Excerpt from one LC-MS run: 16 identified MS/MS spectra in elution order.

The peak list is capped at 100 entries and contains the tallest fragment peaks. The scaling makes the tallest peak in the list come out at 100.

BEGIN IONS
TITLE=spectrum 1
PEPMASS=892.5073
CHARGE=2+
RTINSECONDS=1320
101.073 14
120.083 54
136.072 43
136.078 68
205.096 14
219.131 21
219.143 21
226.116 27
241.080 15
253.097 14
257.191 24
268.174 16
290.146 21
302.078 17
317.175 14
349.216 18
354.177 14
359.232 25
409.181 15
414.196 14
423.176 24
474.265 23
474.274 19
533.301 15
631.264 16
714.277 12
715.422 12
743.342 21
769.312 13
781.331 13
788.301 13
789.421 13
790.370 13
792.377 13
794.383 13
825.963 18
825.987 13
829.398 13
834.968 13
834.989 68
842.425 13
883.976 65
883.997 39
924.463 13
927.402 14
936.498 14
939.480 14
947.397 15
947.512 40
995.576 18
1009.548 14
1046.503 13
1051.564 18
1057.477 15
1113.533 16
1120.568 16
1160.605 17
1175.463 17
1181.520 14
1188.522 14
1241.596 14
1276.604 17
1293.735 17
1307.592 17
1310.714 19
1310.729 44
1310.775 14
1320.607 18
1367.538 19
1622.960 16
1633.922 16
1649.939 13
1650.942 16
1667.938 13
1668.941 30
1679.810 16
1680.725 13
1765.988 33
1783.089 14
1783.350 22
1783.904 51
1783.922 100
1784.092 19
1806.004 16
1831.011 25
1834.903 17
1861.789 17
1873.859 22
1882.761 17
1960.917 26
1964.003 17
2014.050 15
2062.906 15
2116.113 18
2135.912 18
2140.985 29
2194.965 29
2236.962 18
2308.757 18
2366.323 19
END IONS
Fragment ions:
y2 290.146
y4 474.265
y7 789.421
y10 1160.605
b11 1310.729
b14 1650.942
b14^2 825.987
b11-NH3 1293.735
b14-NH3 1633.922
a14 1622.960
p-NH3^2 883.997
Best hit: [Acetyl]-ALKRINKELSDLARD
P(correct): 85%
Also possible: none of these (prob. 15%)

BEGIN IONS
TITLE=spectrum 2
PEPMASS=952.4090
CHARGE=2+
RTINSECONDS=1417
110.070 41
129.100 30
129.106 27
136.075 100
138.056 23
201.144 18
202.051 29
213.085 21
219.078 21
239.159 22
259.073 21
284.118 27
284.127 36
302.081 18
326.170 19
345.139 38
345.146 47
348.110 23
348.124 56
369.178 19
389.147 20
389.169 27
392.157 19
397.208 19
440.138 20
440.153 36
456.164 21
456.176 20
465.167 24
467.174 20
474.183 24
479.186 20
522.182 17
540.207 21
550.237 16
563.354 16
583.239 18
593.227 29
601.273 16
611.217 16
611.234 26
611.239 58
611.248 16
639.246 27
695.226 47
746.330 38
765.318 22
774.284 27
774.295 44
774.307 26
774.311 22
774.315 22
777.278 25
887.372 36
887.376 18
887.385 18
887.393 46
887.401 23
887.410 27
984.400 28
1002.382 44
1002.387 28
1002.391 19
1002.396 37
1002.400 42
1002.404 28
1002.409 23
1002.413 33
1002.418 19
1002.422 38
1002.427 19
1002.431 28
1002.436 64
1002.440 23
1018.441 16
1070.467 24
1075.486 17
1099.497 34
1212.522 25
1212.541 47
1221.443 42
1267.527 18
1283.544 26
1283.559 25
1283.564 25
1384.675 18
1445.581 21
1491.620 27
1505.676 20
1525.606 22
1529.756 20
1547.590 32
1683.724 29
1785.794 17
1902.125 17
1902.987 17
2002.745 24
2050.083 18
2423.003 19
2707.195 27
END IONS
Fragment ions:
y2 345.146
y3 474.183
b5 540.207
b6 611.239
b7 774.307
b8 887.393
b9 1002.418
b10^2 550.237
b11 1212.541
y3-H2O 456.176
b6-H2O 593.227
b9-H2O 984.400
immonium H 110.070
immonium Y 136.075
Best hit: HGSEEAYIDPIAM[Oxidation]EYY
P(correct): 99%

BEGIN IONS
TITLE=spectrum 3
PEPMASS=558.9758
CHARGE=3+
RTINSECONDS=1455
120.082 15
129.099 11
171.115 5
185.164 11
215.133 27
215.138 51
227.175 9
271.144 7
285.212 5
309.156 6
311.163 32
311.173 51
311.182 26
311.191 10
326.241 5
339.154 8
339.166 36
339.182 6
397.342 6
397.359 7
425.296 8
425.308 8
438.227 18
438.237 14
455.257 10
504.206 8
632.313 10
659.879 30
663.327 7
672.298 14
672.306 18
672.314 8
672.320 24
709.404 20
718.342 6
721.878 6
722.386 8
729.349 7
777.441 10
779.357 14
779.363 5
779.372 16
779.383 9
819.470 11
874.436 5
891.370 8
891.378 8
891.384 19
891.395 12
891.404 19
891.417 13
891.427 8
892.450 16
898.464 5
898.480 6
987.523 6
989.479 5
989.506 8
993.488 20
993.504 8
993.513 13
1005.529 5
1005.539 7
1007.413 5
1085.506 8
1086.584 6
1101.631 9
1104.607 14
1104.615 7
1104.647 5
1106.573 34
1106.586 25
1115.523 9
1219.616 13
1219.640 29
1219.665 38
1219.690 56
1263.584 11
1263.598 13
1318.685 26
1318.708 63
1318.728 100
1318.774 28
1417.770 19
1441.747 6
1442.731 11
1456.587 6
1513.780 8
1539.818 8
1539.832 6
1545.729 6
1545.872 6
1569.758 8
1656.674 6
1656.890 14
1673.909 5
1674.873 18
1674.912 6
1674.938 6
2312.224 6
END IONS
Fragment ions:
y2 215.138
y6 718.342
y8 993.504
y9 1106.586
y10 1219.665
y11 1318.728
y11^2 659.879
y12^2 709.404
y14 1545.872
b4-H2O 339.166
b5-H2O 438.237
b13-H2O^2 721.878
b13-NH3^2 722.386
b14-H2O 1539.818
p 1674.912
internal VII 326.241
internal VVII 425.308
internal KEMD 504.206
immonium F 120.082
Best hit: EGAVVIIFKKEMDPV
P(correct): 99%

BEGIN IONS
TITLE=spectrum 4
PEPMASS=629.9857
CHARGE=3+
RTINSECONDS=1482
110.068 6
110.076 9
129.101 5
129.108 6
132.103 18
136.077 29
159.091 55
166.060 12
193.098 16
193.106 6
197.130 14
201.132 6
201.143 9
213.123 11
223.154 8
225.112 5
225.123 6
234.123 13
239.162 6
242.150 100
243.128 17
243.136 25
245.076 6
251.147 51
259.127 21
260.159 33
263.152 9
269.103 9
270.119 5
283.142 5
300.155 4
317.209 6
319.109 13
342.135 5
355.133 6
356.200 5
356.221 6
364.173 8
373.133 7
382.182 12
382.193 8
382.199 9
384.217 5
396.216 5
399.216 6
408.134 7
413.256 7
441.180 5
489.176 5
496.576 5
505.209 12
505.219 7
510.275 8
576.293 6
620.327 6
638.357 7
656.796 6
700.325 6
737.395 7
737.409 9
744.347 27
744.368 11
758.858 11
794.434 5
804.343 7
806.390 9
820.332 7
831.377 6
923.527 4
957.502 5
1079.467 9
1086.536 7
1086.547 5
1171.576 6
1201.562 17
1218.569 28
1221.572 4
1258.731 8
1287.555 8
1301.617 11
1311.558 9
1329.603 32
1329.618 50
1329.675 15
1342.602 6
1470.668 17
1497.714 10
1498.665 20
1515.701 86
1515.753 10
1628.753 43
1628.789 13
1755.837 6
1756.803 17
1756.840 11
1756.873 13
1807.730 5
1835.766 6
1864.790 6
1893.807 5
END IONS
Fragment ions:
y1 132.103
y2 260.159
b2 251.147
b3 382.193
b6 737.409
b7 794.434
b8 957.502
b9 1086.536
b10 1201.562
b11 1329.618
b12 1515.701
b13 1628.789
b14 1756.840
y2-H2O 242.150
y2-NH3 243.136
y3-NH3 356.221
b3-H2O 364.173
b5-H2O 620.327
b11-NH3^2 656.796
b12-H2O 1497.714
b12-NH3 1498.665
b13-NH3^2 806.390
a2 223.154
internal EDQ 373.133
immonium Y 136.077
immonium W 159.091
Best hit: IHMKQVGYEDQWLQL
P(correct): 99%

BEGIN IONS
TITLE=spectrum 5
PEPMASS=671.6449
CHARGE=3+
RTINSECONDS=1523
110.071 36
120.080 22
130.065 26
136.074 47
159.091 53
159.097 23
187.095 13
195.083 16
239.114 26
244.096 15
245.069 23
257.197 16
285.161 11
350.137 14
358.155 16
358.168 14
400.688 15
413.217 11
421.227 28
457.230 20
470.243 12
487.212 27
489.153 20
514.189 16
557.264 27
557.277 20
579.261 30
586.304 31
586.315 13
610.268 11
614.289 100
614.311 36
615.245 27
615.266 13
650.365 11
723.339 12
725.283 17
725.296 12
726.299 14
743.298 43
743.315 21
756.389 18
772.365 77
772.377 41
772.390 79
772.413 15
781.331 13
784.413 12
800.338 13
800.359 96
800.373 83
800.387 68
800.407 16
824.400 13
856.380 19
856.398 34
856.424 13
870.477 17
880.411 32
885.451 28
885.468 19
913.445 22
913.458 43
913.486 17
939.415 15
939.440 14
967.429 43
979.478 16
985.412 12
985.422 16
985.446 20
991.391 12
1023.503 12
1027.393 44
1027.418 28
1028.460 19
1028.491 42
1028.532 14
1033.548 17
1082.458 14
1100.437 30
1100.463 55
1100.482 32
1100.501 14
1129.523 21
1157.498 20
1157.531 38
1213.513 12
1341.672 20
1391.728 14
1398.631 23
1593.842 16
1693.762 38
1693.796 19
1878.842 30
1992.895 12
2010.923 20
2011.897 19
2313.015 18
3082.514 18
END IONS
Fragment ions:
y5 615.245
y6 743.315
y7 856.398
y8 985.446
y9 1100.463
b5 470.243
b6 557.277
b7 614.311
b8 800.373
b8^2 400.688
b9 913.458
b9^2 457.230
b10 1028.491
b11 1157.531
b11^2 579.261
b16 1693.796
y6-H2O 725.296
y8-H2O 967.429
y9-H2O 1082.458
y15-NH3^2 856.380
a7 586.304
a8 772.377
a9 885.468
immonium H 110.071
immonium W 159.091
Best hit: ARGQGSGWLDELQTHGWD
P(correct): 99%

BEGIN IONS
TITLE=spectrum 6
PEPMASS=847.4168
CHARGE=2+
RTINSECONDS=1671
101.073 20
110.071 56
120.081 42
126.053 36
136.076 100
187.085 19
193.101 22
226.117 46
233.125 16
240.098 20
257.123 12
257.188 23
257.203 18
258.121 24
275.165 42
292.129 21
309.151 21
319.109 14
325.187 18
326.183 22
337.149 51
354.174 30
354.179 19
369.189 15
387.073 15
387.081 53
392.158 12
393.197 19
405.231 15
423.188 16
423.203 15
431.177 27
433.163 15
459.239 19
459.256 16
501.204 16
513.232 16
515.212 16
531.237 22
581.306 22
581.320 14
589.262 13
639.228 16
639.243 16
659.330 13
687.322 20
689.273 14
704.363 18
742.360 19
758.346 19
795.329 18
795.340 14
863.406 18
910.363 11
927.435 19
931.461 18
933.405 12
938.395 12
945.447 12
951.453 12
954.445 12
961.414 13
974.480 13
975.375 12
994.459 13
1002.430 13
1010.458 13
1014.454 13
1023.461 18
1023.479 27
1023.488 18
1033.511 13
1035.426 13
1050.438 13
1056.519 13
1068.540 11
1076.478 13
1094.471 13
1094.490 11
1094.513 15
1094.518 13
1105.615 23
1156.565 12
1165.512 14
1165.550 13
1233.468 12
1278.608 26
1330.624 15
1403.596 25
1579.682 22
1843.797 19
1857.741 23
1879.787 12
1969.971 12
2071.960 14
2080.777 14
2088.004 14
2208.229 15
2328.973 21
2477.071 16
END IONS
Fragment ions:
y6 704.363
y9 1023.479
y10 1094.513
y11 1165.550
y12 1278.608
b2 258.121
y6-NH3 687.322
immonium F 120.081
Best hit: AWGTLAAFGDLNSDKQ
P(correct): 90%

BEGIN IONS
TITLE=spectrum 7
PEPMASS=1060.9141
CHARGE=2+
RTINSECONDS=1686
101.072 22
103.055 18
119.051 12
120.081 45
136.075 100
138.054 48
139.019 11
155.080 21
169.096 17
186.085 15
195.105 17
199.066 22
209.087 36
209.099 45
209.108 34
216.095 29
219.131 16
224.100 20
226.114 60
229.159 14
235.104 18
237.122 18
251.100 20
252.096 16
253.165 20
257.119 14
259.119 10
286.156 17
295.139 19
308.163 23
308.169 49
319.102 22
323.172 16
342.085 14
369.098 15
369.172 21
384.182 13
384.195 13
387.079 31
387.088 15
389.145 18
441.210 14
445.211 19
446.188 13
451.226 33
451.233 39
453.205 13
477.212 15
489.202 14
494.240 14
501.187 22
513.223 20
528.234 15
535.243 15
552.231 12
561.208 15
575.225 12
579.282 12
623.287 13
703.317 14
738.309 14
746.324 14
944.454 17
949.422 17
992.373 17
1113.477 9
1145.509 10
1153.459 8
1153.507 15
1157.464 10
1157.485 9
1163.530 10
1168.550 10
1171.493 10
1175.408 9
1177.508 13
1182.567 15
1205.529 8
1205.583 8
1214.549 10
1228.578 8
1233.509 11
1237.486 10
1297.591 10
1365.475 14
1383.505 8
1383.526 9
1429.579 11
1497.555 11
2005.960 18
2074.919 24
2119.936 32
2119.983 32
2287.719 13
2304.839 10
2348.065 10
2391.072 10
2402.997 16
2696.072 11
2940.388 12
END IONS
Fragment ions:
b2 209.099
b3 308.169
b4 494.240
b5 623.287
b6 738.309
b9 1153.459
b11 1383.526
b12 1497.555
y11-H2O 1365.475
immonium F 120.081
Best hit: AHVWEDNWDDDNVEDDF
P(correct): 90%

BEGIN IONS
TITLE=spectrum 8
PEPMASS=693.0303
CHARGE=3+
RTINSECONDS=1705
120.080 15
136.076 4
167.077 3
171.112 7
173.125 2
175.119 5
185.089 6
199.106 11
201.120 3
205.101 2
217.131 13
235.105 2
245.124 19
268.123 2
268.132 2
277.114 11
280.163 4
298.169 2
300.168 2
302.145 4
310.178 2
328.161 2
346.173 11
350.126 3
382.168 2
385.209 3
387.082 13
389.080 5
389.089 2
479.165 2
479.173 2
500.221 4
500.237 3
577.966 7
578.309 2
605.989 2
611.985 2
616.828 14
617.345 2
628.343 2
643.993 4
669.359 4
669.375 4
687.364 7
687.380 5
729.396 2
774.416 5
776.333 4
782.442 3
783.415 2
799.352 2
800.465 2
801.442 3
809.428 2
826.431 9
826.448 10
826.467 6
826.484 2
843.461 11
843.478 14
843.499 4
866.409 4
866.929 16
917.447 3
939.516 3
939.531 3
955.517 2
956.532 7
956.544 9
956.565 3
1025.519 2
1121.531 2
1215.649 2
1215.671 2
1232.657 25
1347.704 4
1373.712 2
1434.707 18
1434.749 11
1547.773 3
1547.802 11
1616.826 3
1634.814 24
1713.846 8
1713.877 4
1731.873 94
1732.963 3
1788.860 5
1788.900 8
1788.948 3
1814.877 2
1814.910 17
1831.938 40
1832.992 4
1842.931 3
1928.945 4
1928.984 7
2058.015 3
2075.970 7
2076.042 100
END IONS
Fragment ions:
y1 175.119
y7 843.478
y8 956.565
y10 1232.657
y11 1347.704
y12 1434.749
y13 1547.802
y13^2 774.416
y15 1731.873
b2 245.124
b3 346.173
b10 1121.531
y5-NH3 628.343
y6-NH3 729.396
y7-NH3 826.448
y8-NH3 939.531
y10-NH3 1215.649
y14-H2O 1616.826
y14-NH3^2 809.428
y15-H2O 1713.877
y16-H2O 1814.910
b3-H2O 328.161
a2 217.131
p-NH3^3 687.364
internal PSIS 385.209
internal PSISD 500.237
immonium F 120.080
Best hit: FPTPSISDFEIPTSNIRR
P(correct): 99%

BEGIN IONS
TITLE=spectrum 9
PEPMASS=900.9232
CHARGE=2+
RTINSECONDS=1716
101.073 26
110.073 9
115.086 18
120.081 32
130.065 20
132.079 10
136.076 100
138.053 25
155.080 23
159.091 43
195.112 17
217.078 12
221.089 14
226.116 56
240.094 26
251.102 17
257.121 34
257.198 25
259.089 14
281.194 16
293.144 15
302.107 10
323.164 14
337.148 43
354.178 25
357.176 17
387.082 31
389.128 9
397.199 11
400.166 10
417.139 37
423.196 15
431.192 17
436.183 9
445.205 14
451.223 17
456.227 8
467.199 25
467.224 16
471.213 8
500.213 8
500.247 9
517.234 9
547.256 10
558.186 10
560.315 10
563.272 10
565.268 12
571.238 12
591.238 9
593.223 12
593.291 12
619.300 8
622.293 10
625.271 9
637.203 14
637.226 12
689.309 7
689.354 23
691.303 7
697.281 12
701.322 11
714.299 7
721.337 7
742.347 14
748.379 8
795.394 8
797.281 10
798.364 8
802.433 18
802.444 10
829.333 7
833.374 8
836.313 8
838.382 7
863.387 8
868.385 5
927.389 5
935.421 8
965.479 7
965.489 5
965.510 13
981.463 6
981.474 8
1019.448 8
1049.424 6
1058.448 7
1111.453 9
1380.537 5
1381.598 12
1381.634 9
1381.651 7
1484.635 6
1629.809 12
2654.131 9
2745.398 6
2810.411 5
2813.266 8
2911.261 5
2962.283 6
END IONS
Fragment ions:
y6 836.313
b5 560.315
b6 689.354
b7 802.444
b8 965.510
b11 1381.634
y2-NH3 217.078
immonium F 120.081
immonium Y 136.076
immonium W 159.091
Best hit: AVFKNEIYWDDWSQ
P(correct): 90%

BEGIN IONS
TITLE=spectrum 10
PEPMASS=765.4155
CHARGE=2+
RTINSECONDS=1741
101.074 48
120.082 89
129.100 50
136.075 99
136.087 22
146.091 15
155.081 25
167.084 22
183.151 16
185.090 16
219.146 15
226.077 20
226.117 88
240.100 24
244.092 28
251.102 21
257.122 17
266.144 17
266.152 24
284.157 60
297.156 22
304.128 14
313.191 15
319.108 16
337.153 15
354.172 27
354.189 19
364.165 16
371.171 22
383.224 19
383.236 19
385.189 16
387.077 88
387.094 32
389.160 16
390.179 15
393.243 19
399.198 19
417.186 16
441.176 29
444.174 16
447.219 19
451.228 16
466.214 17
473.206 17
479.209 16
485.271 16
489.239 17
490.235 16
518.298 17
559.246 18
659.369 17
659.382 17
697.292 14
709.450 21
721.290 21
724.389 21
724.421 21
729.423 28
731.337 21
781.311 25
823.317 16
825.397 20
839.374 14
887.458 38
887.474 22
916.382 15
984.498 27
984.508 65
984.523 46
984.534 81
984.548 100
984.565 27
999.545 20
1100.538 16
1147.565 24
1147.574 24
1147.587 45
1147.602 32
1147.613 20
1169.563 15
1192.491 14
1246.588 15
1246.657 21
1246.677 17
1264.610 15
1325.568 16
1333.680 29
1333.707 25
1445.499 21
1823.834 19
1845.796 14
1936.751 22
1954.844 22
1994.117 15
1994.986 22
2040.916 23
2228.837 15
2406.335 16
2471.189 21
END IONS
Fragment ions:
y5 659.369
y7 887.474
y8 984.534
y9 1147.602
y10 1246.677
y11 1333.707
b3 284.157
b4 383.224
b3-H2O 266.152
immonium Y 136.075
Best hit: VPSVYPLDRLEIE
P(correct): 99%

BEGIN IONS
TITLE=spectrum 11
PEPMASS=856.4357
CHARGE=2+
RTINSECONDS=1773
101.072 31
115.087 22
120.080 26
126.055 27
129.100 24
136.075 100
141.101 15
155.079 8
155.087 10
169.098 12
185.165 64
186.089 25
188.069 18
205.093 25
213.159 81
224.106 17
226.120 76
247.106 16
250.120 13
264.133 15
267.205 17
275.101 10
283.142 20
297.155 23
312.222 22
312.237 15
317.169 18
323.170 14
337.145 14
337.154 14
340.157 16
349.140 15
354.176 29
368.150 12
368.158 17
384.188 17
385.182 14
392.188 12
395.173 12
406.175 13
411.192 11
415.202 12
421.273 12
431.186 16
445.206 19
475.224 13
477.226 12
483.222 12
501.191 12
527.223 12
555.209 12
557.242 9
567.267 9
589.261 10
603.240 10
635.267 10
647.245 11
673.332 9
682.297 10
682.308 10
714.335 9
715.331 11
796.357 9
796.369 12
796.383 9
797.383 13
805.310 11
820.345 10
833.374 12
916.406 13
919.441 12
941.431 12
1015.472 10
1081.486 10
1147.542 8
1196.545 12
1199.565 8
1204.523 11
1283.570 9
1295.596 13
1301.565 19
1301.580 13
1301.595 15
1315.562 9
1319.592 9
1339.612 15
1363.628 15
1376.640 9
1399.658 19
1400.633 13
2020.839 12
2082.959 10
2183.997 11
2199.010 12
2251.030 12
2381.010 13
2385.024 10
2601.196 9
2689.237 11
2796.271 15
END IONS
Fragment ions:
y1 205.093
y2 368.158
y5 682.308
y6 796.357
y9 1081.486
y11 1301.580
y12 1400.633
b2 213.159
b3 312.222
y11-H2O 1283.570
a2 185.165
immonium Y 136.075
Best hit: VLVVGYGDLNGKEYW
P(correct): 99%

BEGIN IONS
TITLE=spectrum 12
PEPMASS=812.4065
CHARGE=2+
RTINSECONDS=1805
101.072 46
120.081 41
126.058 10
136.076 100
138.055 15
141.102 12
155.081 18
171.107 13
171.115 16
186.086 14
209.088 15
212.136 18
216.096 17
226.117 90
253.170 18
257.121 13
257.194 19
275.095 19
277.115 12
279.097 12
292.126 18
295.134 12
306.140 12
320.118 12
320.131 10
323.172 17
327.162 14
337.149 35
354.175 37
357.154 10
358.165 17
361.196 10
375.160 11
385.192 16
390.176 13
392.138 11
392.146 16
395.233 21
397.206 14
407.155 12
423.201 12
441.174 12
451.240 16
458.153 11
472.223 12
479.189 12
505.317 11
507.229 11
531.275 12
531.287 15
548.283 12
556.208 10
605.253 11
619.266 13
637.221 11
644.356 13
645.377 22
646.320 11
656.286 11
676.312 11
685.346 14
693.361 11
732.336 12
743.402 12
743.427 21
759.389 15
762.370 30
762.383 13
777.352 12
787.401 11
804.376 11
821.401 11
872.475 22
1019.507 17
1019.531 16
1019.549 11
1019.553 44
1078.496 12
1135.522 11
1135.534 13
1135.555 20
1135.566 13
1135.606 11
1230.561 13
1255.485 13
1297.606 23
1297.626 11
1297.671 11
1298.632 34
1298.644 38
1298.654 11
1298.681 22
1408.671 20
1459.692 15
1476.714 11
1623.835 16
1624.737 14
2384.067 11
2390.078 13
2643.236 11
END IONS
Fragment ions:
y4 531.287
y5 644.356
y6 743.427
y7 872.475
y8 1019.553
y10 1297.626
b3 327.162
b5 605.253
b12 1476.714
y3-NH3 358.165
y11-NH3 1408.671
b4-H2O 472.223
b12-NH3 1459.692
a2 171.115
immonium F 120.081
immonium Y 136.076
Best hit: TPQYDFEVLRNLE
P(correct): 90%

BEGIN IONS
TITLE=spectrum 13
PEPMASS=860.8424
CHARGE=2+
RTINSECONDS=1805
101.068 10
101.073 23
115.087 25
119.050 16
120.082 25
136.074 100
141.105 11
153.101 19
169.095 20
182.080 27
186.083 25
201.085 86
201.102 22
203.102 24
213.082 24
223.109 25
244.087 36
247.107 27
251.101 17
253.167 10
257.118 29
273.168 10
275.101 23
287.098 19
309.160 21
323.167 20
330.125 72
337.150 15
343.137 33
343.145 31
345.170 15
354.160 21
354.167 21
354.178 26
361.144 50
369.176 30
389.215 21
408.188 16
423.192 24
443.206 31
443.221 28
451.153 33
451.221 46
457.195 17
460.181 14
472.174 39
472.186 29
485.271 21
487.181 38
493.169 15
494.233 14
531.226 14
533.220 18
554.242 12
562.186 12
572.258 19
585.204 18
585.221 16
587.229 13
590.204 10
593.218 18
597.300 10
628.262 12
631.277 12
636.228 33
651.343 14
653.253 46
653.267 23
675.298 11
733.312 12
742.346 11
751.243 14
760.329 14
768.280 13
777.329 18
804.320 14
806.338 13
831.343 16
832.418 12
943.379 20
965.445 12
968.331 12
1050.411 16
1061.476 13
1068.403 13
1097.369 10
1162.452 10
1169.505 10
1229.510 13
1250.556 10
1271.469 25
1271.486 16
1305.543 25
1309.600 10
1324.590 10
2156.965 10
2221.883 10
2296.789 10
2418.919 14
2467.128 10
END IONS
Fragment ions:
y1 182.080
y5 653.253
y6 768.280
b2 201.085
b3 330.125
b4 443.206
b5 572.258
b9 1068.403
y5-NH3 636.228
y6-NH3 751.243
b5-H2O 554.242
b7-H2O 804.320
b9-H2O 1050.411
immonium Y 136.074
Best hit: AEELESYMDPMNEY
P(correct): 99%

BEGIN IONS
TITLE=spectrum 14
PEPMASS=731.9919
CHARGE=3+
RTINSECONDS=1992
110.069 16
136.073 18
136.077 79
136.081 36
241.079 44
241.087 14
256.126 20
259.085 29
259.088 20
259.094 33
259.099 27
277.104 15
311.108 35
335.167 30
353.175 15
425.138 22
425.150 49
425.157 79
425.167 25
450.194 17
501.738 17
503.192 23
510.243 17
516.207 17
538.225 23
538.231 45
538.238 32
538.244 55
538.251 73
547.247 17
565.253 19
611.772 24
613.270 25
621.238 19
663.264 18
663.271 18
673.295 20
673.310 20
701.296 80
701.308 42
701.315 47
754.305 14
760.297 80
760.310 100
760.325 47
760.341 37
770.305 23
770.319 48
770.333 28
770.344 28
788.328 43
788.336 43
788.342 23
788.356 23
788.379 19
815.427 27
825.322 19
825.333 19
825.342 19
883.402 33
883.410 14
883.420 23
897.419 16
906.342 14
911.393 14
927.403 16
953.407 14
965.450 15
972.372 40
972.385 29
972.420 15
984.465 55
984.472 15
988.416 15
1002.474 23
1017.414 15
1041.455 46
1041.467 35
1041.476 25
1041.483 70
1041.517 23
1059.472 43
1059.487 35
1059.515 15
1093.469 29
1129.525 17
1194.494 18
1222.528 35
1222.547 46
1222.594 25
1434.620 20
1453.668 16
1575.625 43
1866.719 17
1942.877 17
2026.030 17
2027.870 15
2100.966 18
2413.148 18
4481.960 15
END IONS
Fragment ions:
y2 277.104
y6 663.264
y7 760.325
y9 972.385
b3 425.157
b4 538.244
b5 701.308
b6 788.342
b8 1002.474
b8^2 501.738
b9 1059.487
b10 1222.547
b10^2 611.772
b12 1434.620
y2-H2O 259.094
b6-H2O 770.333
b7-H2O 883.410
b8-H2O 984.465
b9-H2O 1041.483
a5 673.310
a6 760.341
internal PGTME 516.207
immonium H 110.069
immonium Y 136.077
Best hit: [Acetyl]-MHNLYSITGYPDPPGTMEE
P(correct): 99%

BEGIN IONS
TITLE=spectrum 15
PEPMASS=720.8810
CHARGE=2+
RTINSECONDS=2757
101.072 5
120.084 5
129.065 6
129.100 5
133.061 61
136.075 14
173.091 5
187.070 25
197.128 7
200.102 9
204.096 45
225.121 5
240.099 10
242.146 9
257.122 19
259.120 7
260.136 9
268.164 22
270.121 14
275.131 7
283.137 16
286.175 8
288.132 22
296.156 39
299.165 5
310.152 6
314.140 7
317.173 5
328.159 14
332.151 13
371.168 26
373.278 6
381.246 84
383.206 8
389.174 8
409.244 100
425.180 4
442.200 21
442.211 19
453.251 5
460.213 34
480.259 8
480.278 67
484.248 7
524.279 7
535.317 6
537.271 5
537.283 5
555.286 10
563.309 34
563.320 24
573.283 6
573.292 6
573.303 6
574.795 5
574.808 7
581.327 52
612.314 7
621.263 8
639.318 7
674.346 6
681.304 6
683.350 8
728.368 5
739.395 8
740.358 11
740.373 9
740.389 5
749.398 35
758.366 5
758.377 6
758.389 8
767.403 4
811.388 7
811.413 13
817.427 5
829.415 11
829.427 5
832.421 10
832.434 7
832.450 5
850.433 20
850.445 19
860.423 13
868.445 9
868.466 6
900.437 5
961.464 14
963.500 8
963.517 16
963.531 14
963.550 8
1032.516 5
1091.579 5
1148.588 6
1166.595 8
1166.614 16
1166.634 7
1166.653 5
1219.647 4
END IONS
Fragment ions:
y1 133.061
y2 204.096
y3 275.131
y4 332.151
y5 460.213
y6 573.303
y7 674.346
y8 860.423
y9 961.464
y10 1032.516
b2 225.121
b3 296.156
b4 409.244
b5 480.278
b6 581.327
b7 767.403
b8 868.466
b11 1166.614
y2-NH3 187.070
y3-H2O 257.122
b6-H2O 563.320
b7-H2O 749.398
b8-H2O 850.445
b9-H2O 963.531
b10-H2O 1091.579
b11-H2O 1148.588
b12-H2O 1219.647
a2 197.128
a3 268.164
a4 381.246
internal GA 129.065
internal AT 173.091
internal GAA 200.102
internal TW-CO 260.136
internal TW-H2O 270.121
internal LAT 286.175
internal TW 288.132
internal QGAA 328.159
immonium Q 101.072
Best hit: [Gln->pyro-Glu]-QLALATWTIQGAAN
P(correct): 99%

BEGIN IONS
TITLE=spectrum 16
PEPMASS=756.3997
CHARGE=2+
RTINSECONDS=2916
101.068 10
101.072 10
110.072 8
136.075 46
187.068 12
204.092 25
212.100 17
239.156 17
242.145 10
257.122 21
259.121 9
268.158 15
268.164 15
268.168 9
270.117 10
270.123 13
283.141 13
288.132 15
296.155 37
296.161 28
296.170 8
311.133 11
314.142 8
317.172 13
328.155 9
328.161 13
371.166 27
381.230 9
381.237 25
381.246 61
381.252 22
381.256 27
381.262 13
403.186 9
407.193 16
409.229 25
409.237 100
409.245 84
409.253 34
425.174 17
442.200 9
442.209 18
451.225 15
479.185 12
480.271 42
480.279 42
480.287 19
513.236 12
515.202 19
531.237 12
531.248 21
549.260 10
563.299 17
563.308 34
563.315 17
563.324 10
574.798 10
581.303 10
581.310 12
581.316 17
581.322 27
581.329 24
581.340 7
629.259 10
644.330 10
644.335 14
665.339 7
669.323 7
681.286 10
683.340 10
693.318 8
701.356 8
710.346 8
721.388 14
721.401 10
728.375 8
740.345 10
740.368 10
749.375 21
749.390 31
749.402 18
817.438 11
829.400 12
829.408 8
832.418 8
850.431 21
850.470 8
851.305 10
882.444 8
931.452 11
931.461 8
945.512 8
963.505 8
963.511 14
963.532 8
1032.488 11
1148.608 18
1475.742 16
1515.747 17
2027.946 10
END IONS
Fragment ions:
y5 403.186
y6 531.248
y7 644.335
y9 931.461
b3 296.161
b4 409.245
b5 480.279
b6 581.329
y2-NH3 187.068
y3-H2O 257.122
y4-H2O 328.161
b6-H2O 563.315
b7-H2O 749.402
b8-H2O 850.431
b9-H2O 963.532
b11-H2O 1148.608
a3 268.164
a4 381.246
immonium Q 101.072
Best hit: [Gln->pyro-Glu]-QLALATWTIQGAANA
P(correct): 99%

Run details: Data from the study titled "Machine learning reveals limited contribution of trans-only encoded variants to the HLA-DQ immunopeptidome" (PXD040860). Sample species: Homo sapiens. HLA-DQ affinity purification with SPVL3 antibody from cell pellets, acid elution, offline C18 RP-HPLC fractionation at pH 2 (2-min fractions), with iRT peptides added; nanoLC C18 gradient, TripleTOF 5600, positive mode IDA with CID. The sample: run type: fraction series; strain: IHW09061; material: HLA-homozygous B lymphoblastoid cells; medium: RPMI with 15% fetal bovine serum and sodium pyruvate; extract: HLA-DQ-bound peptides (SPVL3 antibody affinity eluate); fraction: RP-HPLC fraction 24. Measurement was carried out with no protease digestion. Data acquired on TripleTOF 5600.